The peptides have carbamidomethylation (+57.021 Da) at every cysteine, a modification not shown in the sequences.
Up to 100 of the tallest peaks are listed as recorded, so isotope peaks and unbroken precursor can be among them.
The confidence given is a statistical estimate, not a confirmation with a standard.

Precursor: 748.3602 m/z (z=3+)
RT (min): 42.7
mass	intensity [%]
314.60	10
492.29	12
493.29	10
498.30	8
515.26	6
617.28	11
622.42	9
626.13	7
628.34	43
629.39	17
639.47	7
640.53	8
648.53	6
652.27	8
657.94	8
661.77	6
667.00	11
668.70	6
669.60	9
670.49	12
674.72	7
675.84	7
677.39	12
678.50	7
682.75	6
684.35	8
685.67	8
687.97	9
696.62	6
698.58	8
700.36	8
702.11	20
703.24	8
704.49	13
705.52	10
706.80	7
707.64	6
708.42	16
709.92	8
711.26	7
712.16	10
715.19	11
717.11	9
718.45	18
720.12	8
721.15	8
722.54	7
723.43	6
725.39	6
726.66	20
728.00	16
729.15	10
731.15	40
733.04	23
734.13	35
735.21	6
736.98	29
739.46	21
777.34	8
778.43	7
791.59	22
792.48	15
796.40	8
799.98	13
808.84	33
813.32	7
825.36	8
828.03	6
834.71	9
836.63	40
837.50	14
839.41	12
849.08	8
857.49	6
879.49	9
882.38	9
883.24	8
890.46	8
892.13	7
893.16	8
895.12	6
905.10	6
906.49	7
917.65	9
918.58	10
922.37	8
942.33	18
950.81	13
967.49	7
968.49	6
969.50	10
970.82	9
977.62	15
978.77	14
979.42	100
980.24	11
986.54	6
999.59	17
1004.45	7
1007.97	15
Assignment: DLYANTVLSGGTT(+27.99)MYPGIADR
Match confidence: very low, 15%
Lower-ranked matches: DLYANTVLSGGT(+27.99)TMYPGIADR - very low, 15%; DLYANTVLS(+27.99)GGTTMYPGIADR - very low, 10%
The site of the modification is ambiguous.
Peak labels (best match): 628.34 = y6+, 791.59 = y7+, 922.37 = y8+, 677.39 = y13++, 734.13 = y14++, 777.34 = b7+, 890.46 = b8+, 808.84 = b15++, 942.33 = b18++, 977.62 = b9+ or b19++, 629.39 = y6+ iso1

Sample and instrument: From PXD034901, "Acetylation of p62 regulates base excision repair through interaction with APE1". The sample originates from Homo sapiens. The study examines how acetylation of the autophagy adaptor p62 supports base excision repair through interaction with APE1. Proteins interacting with Flag-tagged acetylation-mimic p62 (K264Q) were purified from human cells and identified by LC-MS/MS. Sample details: material: cells; genotype: Flag-p62 K264Q (acetylation-mimic) expression; treatment: pull-down bait Flag-p62-K264Q; extract: Flag-M2 affinity purification. The protein sample was treated with trypsin for digestion. Data were collected with CID fragmentation on LTQ Orbitrap Elite. Expect fragment mass errors of up to 0.5 m/z.